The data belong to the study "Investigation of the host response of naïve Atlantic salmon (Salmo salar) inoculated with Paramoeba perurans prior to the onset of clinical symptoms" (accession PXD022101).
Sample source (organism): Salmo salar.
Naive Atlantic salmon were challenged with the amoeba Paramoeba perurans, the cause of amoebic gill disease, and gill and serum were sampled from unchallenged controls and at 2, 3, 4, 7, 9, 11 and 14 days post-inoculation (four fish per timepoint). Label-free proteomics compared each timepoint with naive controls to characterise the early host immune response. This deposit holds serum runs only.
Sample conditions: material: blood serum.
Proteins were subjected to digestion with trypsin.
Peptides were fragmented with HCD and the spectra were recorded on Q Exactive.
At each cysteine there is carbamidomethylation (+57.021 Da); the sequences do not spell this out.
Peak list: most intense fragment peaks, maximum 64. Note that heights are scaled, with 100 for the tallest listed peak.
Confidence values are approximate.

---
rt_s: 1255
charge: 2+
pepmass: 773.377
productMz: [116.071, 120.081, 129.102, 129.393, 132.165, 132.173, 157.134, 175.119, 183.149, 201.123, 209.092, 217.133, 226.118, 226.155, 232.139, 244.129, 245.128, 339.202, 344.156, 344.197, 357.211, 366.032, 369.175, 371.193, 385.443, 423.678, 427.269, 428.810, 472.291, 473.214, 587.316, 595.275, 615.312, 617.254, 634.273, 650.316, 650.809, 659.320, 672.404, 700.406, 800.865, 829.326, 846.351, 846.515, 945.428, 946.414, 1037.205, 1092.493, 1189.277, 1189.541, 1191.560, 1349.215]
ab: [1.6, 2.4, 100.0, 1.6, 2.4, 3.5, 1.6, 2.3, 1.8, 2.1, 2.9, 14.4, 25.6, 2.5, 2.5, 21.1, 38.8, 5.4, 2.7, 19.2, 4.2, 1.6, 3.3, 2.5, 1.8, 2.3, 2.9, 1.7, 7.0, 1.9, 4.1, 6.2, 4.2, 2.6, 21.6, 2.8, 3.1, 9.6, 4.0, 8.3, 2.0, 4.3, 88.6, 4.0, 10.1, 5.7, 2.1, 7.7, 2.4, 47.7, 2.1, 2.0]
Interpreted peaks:
120.08 → F immonium
175.12 → y1
201.12 → a2
217.13 → int PF-CO
226.16 → int KP
232.14 → y2
244.13 → int DK
245.13 → int PF
339.20 → b3-H2O
344.20 → int PFV
357.21 → b3
423.68 → y7^2
472.29 → int KPFV
473.21 → y8^2
595.28 → y10^2
617.25 → y5-NH3
634.27 → y5
650.32 → y11-H2O^2
650.81 → y11-NH3^2
659.32 → y11^2
672.40 → a6
700.41 → b6
829.33 → y7-NH3
846.35 → y7
945.43 → y8
1092.49 → y9
1189.54 → y10
Putative peptide: IDKPFVPDNQCGR
Conf.: firm, 99%
Formula: C66H104N20O21S
Matched intensity: 65%
Backbone bonds with an ion: 8 of 12
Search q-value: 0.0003
Taxon: Salmo salar
Observed mass: 1544.739 Da